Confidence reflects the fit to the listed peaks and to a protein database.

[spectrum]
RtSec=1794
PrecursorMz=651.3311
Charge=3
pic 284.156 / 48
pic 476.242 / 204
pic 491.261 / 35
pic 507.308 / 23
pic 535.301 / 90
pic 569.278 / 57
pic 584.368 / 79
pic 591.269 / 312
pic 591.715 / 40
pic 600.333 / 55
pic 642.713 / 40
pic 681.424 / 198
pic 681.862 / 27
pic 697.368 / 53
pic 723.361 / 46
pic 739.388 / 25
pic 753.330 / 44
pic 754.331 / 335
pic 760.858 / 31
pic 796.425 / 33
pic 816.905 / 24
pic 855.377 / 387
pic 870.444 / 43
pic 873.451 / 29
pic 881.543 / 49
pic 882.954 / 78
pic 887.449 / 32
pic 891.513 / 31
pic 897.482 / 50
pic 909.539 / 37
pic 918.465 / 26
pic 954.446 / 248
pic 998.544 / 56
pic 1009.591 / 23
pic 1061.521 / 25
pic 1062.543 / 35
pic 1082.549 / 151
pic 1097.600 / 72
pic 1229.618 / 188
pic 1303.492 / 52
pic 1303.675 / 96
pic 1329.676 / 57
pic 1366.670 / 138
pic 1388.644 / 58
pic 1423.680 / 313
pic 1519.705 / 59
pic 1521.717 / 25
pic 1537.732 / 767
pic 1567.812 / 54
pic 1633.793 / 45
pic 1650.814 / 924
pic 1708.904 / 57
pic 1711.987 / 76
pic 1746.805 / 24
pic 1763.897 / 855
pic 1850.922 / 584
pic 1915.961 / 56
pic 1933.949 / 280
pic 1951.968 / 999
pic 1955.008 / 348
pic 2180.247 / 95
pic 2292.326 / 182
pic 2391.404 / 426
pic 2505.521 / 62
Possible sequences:
* TSLLNGHFKVTYDVSRD (very high, 99%)
PTMs: none
Formula: C86H134N24O28
Monoisotopic mass: 1950.9799 Da
Mass error: -4.3 ppm
Intensity explained: 69%
Residues whose order the peaks leave open: V14-D17
Annotation: {"476.242": "y4", "591.269": "y5", "754.331": "y6", "855.377": "y7", "954.446": "y8", "1082.549": "y9", "1229.618": "y10", "1366.670": "y11", "1423.680": "y12", "1537.732": "y13", "1650.814": "y14", "1763.897": "y15", "1850.922": "y16", "870.444": "b8", "998.544": "b9", "1097.600": "b10", "1519.705": "y13-18", "760.858": "y13-17^2", "1633.793": "y14-17", "816.905": "y14-18^2", "873.451": "y15-18^2", "284.156": "b3-18", "491.261": "b9-17^2", "1951.968": "precursor"}

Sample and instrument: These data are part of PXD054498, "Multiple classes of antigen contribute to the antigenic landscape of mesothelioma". Origin (species): Homo sapiens. The sample: material: pleural effusion cells; clinical group: epithelioid malignant pleural mesothelioma; extract: HLA class I peptides (W6/32 immunoprecipitation). Proteolytic digestion was not part of the sample preparation. MS/MS acquired on Bruker Daltonics timsTOF series.